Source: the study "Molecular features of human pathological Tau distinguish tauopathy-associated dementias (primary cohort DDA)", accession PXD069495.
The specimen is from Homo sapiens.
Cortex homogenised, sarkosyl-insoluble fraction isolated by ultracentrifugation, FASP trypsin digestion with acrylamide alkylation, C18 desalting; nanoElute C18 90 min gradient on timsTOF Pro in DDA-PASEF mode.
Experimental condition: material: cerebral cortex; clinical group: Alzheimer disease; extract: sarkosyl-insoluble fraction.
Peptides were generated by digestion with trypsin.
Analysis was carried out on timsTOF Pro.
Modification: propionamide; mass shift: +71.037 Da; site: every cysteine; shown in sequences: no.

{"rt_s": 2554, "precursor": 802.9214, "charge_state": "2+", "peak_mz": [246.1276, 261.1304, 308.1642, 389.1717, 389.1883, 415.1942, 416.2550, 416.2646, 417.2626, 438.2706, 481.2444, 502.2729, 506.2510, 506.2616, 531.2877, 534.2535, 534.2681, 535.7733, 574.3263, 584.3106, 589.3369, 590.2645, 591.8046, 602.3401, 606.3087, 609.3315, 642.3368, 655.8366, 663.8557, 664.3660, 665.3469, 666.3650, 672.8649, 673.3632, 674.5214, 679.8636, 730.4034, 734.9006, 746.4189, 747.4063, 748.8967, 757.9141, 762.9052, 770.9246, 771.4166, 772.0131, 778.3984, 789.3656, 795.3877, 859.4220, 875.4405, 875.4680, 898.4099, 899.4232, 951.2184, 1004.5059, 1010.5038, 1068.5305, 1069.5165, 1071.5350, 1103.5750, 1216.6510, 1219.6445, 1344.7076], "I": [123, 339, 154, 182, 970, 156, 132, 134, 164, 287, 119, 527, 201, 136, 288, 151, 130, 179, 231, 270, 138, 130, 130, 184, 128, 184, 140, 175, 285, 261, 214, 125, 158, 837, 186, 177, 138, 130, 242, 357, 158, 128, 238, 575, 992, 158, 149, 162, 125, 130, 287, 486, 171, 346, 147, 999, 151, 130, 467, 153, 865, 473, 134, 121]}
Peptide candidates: {"M(ox)LQLVEESKDAGIR": "firm, 99%"}
Mods: oxidation on M1
Monoisotopic mass: 1603.8240 Da
Precursor mass error: +2.7 ppm
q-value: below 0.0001
Protein match: Synaptosomal-associated protein 25 (SNAP25, P60880)
Position in protein: 32-45
Organism: Homo sapiens
Fragment ions: 261.1304 is b(2), 389.1883 is b(3), 416.2646 is y(4), 438.2706 is b(4)-CH4SO, 502.2729 is b(4), 531.2877 is y(5), 584.3106 is b(5)-NH3, 663.8557 is y(12)-H2O^2+, 672.8649 is y(12)^2+, 746.4189 is y(7), 770.9246 is parent-CH4SO^2+, 859.4220 is b(7), 875.4680 is y(8), 1004.5059 is y(9), 1103.5750 is y(10), 1216.6510 is y(11), 1344.7076 is y(12)